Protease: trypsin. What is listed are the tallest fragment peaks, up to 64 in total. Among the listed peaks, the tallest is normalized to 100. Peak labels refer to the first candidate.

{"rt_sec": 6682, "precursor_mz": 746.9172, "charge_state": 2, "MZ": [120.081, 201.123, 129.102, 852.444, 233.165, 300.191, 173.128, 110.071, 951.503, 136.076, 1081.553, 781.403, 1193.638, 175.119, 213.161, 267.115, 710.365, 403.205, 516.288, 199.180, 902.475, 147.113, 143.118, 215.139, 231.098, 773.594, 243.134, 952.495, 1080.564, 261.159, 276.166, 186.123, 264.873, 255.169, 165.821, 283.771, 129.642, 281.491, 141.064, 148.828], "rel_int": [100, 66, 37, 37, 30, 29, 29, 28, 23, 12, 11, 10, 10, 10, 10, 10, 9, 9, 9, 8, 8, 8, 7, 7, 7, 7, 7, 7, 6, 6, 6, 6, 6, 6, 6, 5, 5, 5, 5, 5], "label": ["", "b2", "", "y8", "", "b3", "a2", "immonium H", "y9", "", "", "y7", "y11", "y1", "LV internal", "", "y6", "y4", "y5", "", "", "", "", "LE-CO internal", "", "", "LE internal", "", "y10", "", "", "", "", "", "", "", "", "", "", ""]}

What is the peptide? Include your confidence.
SLVLEVAAH[+57.0215]LGGNR
Assignment confidence: good

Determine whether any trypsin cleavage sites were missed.
No, none.